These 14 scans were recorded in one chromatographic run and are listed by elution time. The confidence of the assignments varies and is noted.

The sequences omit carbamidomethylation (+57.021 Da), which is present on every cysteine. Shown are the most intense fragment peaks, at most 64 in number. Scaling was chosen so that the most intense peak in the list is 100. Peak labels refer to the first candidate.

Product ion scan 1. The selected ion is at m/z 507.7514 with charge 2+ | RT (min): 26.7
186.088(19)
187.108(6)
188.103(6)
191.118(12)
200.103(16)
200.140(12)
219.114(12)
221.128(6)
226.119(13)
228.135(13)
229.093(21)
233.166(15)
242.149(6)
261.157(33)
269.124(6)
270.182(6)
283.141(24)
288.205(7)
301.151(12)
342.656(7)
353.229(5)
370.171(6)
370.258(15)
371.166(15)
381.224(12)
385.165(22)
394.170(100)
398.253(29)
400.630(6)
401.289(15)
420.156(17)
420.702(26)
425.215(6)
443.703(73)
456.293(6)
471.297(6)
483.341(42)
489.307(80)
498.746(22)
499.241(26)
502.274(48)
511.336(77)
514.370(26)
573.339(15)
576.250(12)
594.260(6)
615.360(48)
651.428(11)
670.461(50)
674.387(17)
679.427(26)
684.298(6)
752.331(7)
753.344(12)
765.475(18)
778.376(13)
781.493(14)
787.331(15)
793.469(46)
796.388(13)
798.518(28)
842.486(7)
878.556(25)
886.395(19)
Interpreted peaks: none
Proposed sequence: unassigned

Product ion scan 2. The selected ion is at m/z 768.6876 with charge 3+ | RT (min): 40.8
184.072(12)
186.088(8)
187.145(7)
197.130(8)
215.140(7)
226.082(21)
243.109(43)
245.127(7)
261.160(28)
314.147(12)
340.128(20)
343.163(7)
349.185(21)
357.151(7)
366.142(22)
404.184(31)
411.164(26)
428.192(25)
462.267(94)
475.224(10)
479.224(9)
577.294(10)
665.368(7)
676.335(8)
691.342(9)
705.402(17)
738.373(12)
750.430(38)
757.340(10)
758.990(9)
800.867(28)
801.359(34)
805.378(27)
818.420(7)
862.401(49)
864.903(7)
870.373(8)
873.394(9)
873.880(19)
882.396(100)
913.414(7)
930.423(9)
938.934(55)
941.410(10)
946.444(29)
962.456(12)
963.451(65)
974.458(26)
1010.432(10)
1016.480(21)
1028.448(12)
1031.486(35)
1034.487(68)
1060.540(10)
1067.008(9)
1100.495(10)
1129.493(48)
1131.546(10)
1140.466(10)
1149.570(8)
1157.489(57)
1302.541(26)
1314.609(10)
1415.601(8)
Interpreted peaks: none
Proposed sequence: not identified

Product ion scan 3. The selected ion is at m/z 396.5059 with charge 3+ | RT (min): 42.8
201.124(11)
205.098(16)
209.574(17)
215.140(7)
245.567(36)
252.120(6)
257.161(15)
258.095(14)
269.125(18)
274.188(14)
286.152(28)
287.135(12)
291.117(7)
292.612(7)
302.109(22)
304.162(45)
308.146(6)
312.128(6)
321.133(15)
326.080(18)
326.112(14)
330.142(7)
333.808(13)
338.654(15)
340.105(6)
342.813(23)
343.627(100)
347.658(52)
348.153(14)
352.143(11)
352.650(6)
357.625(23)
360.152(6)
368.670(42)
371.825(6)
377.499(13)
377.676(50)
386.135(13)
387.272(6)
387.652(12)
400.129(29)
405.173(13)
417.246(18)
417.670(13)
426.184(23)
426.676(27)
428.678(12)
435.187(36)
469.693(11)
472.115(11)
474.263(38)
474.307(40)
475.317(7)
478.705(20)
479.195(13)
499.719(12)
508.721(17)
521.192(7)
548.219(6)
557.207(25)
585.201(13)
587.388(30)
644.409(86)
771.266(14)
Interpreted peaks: 304.162 is y2 | 417.246 is y3 | 474.263 is y4 | 435.187 is y7 2+ | 508.721 is y8 2+ | 377.499 is y9 3+ | 472.115 is b4 | 585.201 is b5 | 771.266 is b7 | 286.152 is y2-H2O | 287.135 is y2-NH3 | 426.184 is y7-H2O 2+ | 426.676 is y7-NH3 2+ | 499.719 is y8-H2O 2+ | 302.109 is b3-NH3 | 557.207 is a5
Proposed sequence: GNFDLEGLER with a calcium ion in place of two protons (+37.947 Da) (unlocalised) [highly likely, 90%]

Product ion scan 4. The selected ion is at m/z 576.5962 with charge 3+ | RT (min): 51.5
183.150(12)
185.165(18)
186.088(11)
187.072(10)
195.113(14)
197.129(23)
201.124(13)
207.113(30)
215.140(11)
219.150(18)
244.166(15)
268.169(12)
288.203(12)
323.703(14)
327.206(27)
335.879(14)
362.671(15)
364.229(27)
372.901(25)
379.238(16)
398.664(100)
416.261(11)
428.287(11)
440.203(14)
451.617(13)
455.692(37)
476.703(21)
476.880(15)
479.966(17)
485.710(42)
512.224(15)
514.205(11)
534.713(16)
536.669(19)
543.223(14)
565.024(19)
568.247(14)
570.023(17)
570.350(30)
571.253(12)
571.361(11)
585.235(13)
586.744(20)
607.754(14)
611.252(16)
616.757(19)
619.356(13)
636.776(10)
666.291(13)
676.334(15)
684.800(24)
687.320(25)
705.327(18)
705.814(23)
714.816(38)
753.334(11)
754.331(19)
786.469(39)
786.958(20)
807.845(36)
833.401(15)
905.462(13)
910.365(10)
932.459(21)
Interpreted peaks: 288.203 is y2 | 416.261 is y3 | 705.327 is y5 | 833.401 is y6 | 932.459 is y7 | 543.223 is y8 2+ | 616.757 is y9 2+ | 666.291 is y10 2+ | 714.816 is y11 2+ | 476.880 is y11 3+ | 807.845 is y13 2+ | 687.320 is y5-H2O | 534.713 is y8-NH3 2+ | 607.754 is y9-H2O 2+ | 705.814 is y11-H2O 2+
Proposed sequence: LGEPVFDVQECQIR + a calcium ion in place of two protons (+37.947 Da) (site open) [highly likely, 90%]

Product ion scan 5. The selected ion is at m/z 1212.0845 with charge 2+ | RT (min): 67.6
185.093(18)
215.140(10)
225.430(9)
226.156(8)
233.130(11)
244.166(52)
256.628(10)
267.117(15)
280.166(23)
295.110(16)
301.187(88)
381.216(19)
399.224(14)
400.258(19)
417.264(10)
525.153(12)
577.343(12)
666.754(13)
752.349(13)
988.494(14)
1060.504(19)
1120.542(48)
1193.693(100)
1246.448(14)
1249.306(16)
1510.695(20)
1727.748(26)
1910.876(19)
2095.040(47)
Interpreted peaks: 244.166 is y2 | 301.187 is y3 | 400.258 is y4 | 752.349 is y7 | 1510.695 is y15 | 1727.748 is y17 | 226.156 is y2-H2O | 399.224 is internal PSLT
Proposed sequence: LAPSLTLGCGSWGGNSISENVGPK and a sodium ion in place of a proton (+21.982 Da), position not fixed by the fragments [about even, 40%]

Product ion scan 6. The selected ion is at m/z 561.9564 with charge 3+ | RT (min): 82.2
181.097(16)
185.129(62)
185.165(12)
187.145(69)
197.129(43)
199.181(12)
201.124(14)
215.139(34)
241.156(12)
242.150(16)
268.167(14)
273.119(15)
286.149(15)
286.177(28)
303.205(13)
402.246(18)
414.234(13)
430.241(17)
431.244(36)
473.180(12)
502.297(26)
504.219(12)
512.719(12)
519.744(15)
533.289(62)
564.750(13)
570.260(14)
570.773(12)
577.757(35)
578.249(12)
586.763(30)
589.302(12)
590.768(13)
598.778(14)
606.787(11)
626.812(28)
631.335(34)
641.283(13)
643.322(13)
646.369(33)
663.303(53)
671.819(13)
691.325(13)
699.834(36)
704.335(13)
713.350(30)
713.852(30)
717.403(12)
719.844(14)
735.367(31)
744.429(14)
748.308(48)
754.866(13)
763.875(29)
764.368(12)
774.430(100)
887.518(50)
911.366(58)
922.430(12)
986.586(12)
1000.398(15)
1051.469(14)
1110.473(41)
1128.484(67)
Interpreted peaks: none
Proposed sequence: no confident match

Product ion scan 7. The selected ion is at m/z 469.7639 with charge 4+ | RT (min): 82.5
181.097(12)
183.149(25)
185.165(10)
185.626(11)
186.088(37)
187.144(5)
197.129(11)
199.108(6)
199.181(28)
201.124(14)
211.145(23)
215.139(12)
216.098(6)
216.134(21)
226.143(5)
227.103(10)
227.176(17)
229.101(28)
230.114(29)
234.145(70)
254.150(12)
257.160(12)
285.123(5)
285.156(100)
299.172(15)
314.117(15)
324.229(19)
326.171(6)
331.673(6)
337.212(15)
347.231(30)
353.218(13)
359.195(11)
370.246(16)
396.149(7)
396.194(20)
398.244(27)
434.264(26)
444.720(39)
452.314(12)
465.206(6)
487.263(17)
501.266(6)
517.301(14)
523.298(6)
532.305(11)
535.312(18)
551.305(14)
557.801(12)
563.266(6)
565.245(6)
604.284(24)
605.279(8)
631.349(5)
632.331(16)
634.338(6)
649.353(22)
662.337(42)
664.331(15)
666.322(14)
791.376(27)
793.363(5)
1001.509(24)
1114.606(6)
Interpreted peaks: 234.145 is y2 | 347.231 is y3 | 434.264 is y4 | 535.312 is y5 | 649.353 is y6 | 285.156 is b3 | 398.244 is b4 | 662.337 is b6 | 791.376 is b7 | 1001.509 is b9 | 1114.606 is b10 | 216.134 is y2-H2O | 517.301 is y5-H2O | 631.349 is y6-H2O | 632.331 is y6-NH3 | 257.160 is a3 | 370.246 is a4 | 183.149 is internal PL-CO | 186.088 is internal GQ | 199.108 is internal EP-CO | 199.181 is internal IL-CO | 201.124 is internal SL | 211.145 is internal PL | 216.098 is internal NT | 227.103 is internal EP | 227.176 is internal IL | 299.172 is internal GQI | 324.229 is internal PLL
Proposed sequence: VGQILEEPLLINTSLSK plus a sodium ion in place of a proton (+21.982 Da), site not determined [highly likely, 90%]

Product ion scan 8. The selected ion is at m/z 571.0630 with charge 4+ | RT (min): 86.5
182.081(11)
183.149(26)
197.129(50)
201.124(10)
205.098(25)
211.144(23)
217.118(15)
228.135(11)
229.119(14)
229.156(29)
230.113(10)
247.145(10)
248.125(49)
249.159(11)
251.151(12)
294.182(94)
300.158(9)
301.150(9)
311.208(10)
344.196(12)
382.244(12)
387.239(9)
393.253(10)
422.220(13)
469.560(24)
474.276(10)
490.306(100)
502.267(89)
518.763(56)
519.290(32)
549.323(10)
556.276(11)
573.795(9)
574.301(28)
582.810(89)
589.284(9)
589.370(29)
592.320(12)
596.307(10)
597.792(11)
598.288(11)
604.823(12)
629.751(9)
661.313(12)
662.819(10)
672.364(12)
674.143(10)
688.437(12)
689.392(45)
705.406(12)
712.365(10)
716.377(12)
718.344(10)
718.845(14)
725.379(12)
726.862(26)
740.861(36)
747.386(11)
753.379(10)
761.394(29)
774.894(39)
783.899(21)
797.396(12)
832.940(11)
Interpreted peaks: 294.182 is y2 | 393.253 is y3 | 197.129 is y3 2+ | 490.306 is y4 | 589.370 is y5 | 688.437 is y6 | 747.386 is y14 2+ | 519.290 is b4 | 689.392 is b6 | 556.276 is b10 2+ | 740.861 is b14 2+ | 797.396 is b15 2+ | 387.239 is b3-H2O | 502.267 is b4-NH3 | 672.364 is b6-NH3 | 597.792 is b11-H2O 2+ | 598.288 is b11-NH3 2+ | 228.135 is internal IN | 247.145 is internal VF | 344.196 is internal PVF
Proposed sequence: KYINIGVAVDTPNGLVVPVFK with a calcium ion in place of two protons (+37.947 Da) (unlocalised) [highly likely, 90%]

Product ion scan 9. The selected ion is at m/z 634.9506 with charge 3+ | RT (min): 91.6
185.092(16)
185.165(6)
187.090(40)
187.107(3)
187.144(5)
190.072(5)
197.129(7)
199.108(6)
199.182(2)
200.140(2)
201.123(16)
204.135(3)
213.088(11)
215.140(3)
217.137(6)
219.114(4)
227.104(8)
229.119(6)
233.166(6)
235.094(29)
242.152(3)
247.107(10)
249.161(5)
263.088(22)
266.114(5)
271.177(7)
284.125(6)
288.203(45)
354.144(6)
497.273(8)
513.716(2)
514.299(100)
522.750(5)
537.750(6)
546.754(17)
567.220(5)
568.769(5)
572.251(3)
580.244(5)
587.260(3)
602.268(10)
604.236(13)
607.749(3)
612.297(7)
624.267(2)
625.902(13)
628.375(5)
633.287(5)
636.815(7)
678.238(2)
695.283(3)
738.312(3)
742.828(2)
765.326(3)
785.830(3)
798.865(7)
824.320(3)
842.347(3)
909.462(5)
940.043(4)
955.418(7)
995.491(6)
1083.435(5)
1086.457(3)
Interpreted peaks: 288.203 is y2 | 514.299 is y4 | 568.769 is y10 2+ | 633.287 is y11 2+ | 263.088 is b2 | 271.177 is y2-NH3 | 497.273 is y4-NH3 | 235.094 is a2
Proposed sequence: MMLFDEPTSALDPELR and a potassium ion in place of a proton (+37.956 Da), position not fixed by the fragments [less likely, 35%]

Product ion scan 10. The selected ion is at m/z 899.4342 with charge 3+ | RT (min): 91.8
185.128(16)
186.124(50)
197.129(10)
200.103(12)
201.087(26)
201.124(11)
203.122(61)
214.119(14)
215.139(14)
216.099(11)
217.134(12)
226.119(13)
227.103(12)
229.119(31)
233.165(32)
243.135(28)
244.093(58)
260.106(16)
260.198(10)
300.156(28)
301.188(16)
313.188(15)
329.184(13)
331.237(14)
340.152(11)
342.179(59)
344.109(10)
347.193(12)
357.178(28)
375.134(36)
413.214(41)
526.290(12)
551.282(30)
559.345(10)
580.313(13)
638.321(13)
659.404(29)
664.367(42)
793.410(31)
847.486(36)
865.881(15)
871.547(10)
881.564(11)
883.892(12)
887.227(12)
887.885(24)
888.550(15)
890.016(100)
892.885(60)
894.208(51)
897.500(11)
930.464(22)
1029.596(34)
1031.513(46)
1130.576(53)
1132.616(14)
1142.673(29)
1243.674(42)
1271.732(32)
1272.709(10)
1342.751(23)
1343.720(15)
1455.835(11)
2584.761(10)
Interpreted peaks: 347.193 is y3 | 551.282 is y5 | 664.367 is y6 | 793.410 is y7 | 930.464 is y8 | 1031.513 is y9 | 1130.576 is y10 | 1243.674 is y11 | 1342.751 is y12 | 329.184 is y3-H2O | 203.122 is a2 | 300.156 is internal DLA | 357.178 is internal QDL | 375.134 is internal MQD
Proposed sequence: VMQDLAEEGM(ox)TMVIVTHEIGFAEK as its M+2 isotope [less likely, 35%]; VMQDLAEEGMTM(ox)VIVTHEIGFAEK as its M+2 isotope [less likely, 35%]; VM(ox)QDLAEEGMTMVIVTHEIGFAEK as its M+2 isotope [less likely, 15%]
Same sequence; the site is what is uncertain.

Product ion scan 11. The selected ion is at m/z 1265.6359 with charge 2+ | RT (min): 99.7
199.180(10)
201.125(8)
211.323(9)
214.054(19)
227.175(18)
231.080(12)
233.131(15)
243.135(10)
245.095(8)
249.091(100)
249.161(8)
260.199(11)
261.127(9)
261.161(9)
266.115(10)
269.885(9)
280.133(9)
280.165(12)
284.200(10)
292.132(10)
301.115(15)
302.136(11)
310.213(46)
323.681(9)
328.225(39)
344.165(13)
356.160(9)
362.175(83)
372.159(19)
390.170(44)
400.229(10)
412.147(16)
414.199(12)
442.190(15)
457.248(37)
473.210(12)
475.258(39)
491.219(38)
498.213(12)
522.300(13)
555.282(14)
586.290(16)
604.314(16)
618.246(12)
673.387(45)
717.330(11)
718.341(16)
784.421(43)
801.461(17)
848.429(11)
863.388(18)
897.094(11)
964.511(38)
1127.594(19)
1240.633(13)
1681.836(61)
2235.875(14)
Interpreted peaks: 260.199 is y2 | 673.387 is y6 | 801.461 is y7 | 964.511 is y8 | 1127.594 is y9 | 1240.633 is y10 | 1681.836 is y15 | 227.175 is b2 | 328.225 is b3 | 475.258 is b4 | 848.429 is b7 | 784.421 is y7-NH3 | 310.213 is b3-H2O | 457.248 is b4-H2O | 199.180 is a2 | 301.115 is internal GQD | 344.165 is internal LTM(ox)-H2O | 362.175 is internal LTM(ox) | 372.159 is internal M(ox)IE-H2O | 390.170 is internal M(ox)IE | 414.199 is internal GQDL | 491.219 is internal TM(ox)IE
Proposed sequence: LLTM(ox)IEMPTGGELYYQGQDLLK as its M+1 isotope [highly likely, 90%]

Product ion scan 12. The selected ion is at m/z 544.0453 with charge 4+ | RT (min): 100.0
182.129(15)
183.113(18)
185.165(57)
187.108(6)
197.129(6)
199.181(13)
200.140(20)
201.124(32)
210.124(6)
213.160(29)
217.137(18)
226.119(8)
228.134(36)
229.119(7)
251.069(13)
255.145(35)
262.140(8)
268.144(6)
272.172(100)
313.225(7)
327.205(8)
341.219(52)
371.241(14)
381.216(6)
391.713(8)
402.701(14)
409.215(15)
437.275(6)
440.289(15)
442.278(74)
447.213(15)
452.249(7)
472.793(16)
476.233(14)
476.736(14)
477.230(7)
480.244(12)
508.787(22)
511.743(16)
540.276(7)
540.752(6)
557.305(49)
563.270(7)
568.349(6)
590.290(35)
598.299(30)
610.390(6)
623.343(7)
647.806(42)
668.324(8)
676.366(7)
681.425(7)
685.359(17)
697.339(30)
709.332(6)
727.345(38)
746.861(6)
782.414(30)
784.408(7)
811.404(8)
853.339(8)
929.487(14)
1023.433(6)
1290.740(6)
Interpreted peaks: 272.172 is y2 | 371.241 is y3 | 442.278 is y4 | 557.305 is y5 | 685.359 is y6 | 782.414 is y7 | 391.713 is y7 2+ | 929.487 is y8 | 540.752 is y9 2+ | 590.290 is y10 2+ | 647.806 is y11 2+ | 697.339 is y12 2+ | 746.861 is y13 2+ | 213.160 is b2 | 341.219 is b3 | 440.289 is b4 | 610.390 is b6 | 681.425 is b7 | 255.145 is y2-NH3 | 540.276 is y5-NH3 | 668.324 is y6-NH3 | 185.165 is a2 | 313.225 is a3 | 197.129 is internal VP | 200.140 is internal VQ-CO | 226.119 is internal PQ | 228.134 is internal VQ | 327.205 is internal VQV
Proposed sequence: IVQVIGAVVDVEFPQDAVPR + a sodium ion in place of a proton (+21.982 Da) (site open) [highly likely, 90%]

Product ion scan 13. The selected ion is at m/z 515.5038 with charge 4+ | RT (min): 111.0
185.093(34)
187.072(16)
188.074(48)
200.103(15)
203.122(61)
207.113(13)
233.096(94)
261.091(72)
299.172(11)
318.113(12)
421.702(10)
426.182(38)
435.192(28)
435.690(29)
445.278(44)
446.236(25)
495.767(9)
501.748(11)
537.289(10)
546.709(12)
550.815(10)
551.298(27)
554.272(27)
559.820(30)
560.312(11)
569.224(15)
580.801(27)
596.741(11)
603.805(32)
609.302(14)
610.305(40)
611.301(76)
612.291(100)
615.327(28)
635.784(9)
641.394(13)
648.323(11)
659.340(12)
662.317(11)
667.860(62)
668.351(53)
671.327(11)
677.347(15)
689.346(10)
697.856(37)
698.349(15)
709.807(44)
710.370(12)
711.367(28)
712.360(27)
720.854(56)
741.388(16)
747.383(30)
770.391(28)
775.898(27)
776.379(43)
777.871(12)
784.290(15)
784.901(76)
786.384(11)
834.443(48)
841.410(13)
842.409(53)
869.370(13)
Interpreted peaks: 445.278 is y4 | 641.394 is y6 | 667.860 is y12 2+ | 741.388 is y13 2+ | 784.901 is y14 2+ | 834.443 is y15 2+ | 261.091 is b2 | 615.327 is y11-H2O 2+ | 659.340 is y12-NH3 2+ | 775.898 is y14-H2O 2+ | 776.379 is y14-NH3 2+ | 233.096 is a2 | 299.172 is internal VAQ
Proposed sequence: MEMVSFSELVLNPVAQVK with a calcium ion in place of two protons (+37.947 Da); the site is not settled [about even, 40%]

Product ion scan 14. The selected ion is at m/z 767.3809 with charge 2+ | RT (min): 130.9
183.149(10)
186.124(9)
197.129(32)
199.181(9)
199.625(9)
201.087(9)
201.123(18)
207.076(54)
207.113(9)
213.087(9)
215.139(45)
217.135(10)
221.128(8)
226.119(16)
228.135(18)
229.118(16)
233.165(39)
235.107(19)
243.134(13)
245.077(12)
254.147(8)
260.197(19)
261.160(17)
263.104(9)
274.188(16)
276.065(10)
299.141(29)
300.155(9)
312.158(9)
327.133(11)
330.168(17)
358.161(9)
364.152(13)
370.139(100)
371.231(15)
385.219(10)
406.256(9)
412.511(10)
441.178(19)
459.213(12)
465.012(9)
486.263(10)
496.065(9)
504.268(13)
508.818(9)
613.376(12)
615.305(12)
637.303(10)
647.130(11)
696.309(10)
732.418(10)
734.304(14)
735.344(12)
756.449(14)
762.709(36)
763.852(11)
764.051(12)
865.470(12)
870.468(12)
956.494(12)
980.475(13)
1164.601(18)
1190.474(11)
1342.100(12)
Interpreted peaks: 260.197 is y2 | 504.268 is y4 | 865.470 is y7 | 980.475 is y8 | 1164.601 is y10 | 207.076 is b1 | 370.139 is b2 | 441.178 is b3 | 371.231 is y3-H2O | 486.263 is y4-H2O | 300.155 is internal AID | 312.158 is internal TLD-H2O | 330.168 is internal TLD | 358.161 is internal LDE | 364.152 is internal DFT
Proposed sequence: (carb)-YYAIDFTLDEIK [highly likely, 90%]

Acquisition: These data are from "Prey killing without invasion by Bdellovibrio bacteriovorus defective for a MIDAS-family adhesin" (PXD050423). Experimental condition: organism: Escherichia coli prey with Bdellovibrio bacteriovorus predator; strain: B. bacteriovorus HD100 Δbd0875 on E. coli S17-1; material: empty bdelloplasts enriched by Percoll gradient; genotype: predator deletion of bd0875 (MIDAS adhesin). Cleavage enzyme: trypsin. Mass spectrometer: Q Exactive. Fragmentation method: HCD.